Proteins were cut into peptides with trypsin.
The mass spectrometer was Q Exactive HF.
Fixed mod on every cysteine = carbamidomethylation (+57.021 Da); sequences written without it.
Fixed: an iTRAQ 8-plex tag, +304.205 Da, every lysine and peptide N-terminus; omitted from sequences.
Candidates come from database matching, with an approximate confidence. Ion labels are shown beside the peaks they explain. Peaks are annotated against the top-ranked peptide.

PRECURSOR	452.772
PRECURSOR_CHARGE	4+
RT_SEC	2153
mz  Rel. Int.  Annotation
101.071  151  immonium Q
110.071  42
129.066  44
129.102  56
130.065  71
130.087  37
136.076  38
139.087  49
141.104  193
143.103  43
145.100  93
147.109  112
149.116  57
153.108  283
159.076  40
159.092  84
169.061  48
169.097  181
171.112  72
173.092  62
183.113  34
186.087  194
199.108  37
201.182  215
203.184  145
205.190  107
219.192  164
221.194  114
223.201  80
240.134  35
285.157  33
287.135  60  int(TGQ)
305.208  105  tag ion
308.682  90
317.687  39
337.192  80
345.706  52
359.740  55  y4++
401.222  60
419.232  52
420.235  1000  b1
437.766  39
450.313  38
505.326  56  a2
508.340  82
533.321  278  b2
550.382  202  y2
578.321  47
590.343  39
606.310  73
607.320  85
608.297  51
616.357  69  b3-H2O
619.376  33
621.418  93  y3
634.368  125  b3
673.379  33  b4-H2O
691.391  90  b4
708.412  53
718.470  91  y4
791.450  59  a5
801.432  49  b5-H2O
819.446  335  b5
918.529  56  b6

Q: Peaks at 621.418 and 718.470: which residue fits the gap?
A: A gap of 97.052 fits proline (P), residue mass 97.053.

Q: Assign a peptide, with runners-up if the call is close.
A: DLTGQVATPAVK (firm)

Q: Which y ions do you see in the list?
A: y2, y3 and y4.

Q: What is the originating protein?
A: Microtubule associated protein 1B (MAP1B, A0A452EI94), residues 520 to 531.